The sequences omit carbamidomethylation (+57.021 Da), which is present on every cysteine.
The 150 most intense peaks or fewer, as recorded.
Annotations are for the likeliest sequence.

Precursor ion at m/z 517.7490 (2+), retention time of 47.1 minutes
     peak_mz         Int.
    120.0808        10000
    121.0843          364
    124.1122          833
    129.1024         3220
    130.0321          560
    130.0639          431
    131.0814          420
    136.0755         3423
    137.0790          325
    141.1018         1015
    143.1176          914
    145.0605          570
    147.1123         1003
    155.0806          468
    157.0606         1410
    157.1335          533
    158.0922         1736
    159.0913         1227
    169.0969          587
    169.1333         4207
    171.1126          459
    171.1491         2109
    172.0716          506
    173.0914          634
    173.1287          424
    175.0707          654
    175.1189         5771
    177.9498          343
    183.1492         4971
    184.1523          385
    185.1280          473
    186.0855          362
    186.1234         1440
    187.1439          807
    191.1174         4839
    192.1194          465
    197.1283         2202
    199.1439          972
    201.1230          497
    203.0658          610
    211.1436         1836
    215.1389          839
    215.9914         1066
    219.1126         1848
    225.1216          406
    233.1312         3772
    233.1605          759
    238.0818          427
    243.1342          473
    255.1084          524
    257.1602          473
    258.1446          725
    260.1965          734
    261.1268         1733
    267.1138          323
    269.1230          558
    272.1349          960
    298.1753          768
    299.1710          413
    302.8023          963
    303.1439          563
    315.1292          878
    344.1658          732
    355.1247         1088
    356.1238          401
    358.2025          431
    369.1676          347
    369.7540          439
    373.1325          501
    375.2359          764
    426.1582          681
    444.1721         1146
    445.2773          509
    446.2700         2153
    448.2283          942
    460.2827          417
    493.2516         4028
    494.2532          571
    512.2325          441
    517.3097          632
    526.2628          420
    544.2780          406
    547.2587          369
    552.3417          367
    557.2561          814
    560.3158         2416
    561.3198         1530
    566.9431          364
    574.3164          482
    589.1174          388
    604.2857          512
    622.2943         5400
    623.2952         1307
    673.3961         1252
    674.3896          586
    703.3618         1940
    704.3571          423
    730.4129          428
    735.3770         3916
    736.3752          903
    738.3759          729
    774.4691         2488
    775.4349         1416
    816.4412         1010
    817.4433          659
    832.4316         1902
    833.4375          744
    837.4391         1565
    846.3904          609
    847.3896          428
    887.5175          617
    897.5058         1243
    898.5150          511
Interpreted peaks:
| m/z | ion |
|---|---|
| 175.1189 | y1+ |
| 493.2516 | y4+ |
| 622.2943 | y5+ |
| 735.3770 | y6+ |
| 832.4316 | y7+ |
| 203.0658 | b2+ |
| 158.0922 | y1-NH3+ |
| 272.1349 | y2-NH3+ |
| 604.2857 | y5-H2O+ |
| 175.0707 | a2+ |
| 544.2780 | int. PLEGF |
| 120.0808 | immonium F |
| 121.0843 | immonium F isotope |
| 494.2532 | y4+ isotope |
| 623.2952 | y5+ isotope |
| 736.3752 | y6+ isotope |
| 833.4375 | y7+ isotope |
Peptide matches: {"SDPLEGFNR": 0.99}
Elemental formula: C44H67N13O16; Calculated monoisotopic mass: 1033.4829 Da; Backbone bonds with an ion: 5 of 8; Protein match: VacJ lipoprotein (vacJ, B4EZH8); Organism: Proteus mirabilis; Measured neutral mass: 1033.483 Da; Stretches of unproven order: S1-D2, G6-N8
Probably co-isolated: AFIEENALK [z=2] - y1+ 147.1123, b2+ 219.1126, y2+ 260.1965, y4+ 445.2773, y5+ 574.3164, y6+ 703.3618, y7+ 816.4412

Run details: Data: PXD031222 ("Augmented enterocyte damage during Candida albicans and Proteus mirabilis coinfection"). The study covers Candida albicans and Proteus mirabilis HI4320. Experimental condition: strain: HI4320; medium: KBM cell culture medium; treatment: none (unconditioned medium); time: 5 h. The digestion used trypsin. The mass spectrometer was Q Exactive HF.